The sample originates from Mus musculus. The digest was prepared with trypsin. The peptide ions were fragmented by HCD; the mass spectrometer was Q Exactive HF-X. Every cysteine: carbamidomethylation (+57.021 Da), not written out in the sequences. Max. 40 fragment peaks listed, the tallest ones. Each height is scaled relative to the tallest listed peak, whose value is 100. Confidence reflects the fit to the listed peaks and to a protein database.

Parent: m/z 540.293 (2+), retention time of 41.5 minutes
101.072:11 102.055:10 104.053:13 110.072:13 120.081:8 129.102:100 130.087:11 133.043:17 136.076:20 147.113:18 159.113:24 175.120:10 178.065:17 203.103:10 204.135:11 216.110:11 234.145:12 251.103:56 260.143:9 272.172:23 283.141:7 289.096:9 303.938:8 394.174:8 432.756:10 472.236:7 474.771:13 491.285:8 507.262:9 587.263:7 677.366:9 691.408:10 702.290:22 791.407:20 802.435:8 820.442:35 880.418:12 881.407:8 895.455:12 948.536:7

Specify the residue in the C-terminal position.
Residue: lysine (K).

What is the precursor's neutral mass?
Evaluating 2 × (m/z − 1.00728) gives 1078.571 Da.

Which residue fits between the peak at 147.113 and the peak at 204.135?
It works out to 57.022, which fits glycine (G) (residue mass 57.021).

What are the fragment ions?
147.113 → y1+ +K
204.135 → y2+ +G
491.285 → y5+ +SSI
691.408 → y7+ +SL
820.442 → y8+ +E
948.536 → y9+ +K
474.771 → y9++
260.143 → b2+ +MK
129.102 → y1-H2O+
130.087 → y1-NH3+
802.435 → y8-H2O+
102.055 → E immonium
104.053 → M immonium

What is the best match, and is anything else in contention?
MKESLSSIGK
Estimated confidence: 99%

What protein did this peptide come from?
Protein FAM136A (Fam136a, Q9CR98), residues 129 to 138.